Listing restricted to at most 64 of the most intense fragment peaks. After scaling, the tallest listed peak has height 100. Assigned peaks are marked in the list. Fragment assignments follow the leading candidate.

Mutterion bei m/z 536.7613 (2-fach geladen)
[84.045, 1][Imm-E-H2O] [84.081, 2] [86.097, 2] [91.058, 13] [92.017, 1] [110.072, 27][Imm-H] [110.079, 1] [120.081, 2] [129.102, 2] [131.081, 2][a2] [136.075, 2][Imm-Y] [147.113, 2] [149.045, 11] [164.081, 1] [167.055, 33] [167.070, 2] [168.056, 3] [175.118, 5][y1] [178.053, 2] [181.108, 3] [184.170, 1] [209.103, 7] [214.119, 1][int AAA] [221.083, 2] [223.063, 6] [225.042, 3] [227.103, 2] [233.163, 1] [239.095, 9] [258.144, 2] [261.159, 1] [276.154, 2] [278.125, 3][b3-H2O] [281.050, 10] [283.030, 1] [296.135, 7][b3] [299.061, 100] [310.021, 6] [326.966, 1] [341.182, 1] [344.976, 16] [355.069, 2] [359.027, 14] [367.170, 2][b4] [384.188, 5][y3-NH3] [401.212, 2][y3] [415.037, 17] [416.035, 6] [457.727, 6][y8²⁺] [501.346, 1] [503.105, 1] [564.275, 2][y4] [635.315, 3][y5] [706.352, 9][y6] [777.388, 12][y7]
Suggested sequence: SAHAAAYPER - firm
Calculated mass: 1071.5098 Da
Error: -1.6 ppm
Species: Mycolicibacterium smegmatis
Neutral mass: 1071.508 Da
Residues whose order the peaks leave open: S1-A2, P8-E9

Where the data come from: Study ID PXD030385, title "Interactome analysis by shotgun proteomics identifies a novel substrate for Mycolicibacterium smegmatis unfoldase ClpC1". Sample origin: Mycolicibacterium smegmatis MC2 155. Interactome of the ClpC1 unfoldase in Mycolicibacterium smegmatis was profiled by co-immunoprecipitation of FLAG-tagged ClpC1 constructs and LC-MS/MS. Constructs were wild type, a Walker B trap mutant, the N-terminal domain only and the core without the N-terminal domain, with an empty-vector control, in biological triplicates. Peptides were produced with trypsin as the protease. Acquired on Q Exactive.